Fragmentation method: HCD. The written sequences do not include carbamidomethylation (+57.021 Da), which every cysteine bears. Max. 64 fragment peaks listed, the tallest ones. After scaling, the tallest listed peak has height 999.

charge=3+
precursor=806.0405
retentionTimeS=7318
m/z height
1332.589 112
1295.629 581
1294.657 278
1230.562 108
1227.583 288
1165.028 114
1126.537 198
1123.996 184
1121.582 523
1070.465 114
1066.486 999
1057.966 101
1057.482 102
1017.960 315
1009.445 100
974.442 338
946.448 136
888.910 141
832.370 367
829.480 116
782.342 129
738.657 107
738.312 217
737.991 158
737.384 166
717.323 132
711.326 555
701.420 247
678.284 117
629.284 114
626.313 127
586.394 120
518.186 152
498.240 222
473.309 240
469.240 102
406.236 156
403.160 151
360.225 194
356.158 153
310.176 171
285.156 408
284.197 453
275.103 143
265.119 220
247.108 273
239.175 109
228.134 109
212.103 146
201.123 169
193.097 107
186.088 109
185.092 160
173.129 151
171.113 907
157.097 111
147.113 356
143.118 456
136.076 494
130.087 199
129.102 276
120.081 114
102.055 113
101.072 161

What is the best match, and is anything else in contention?
1. VANPSGNLTETYVQ[+0.9840]DRGDGMYK: secure, 99%

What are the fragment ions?
147.113,y(1)+
310.176,y(2)+
498.240,y(4)+
1070.465,y(9)+
1332.589,y(11)+
717.323,y(12)++
832.370,y(14)++
888.910,y(15)++
974.442,y(17)++
1017.960,y(18)++
1066.486,y(19)++
711.326,y(19)+++
171.113,b(2)+
285.156,b(3)+
469.240,b(5)+
129.102,y(1)-H2O+
130.087,y(1)-NH3+
1009.445,y(18)-NH3++
1057.482,y(19)-H2O++
1057.966,y(19)-NH3++
1230.562,b(12)-NH3+
143.118,a(2)+
157.097,int. PS-CO
185.092,int. PS
186.088,int. AN
212.103,int. NP
228.134,int. NL
247.108,int. TY-H2O
265.119,int. TY
356.158,int. NPSG
102.055,immonium E
136.076,immonium Y
Probable second peptide in the scan: VAIVTGGTDGIGYSTAK/2 at m/z 805.42, with b(3)+ 284.197, y(6)+ 626.313, y(12)+ 1126.537, y(13)+ 1227.583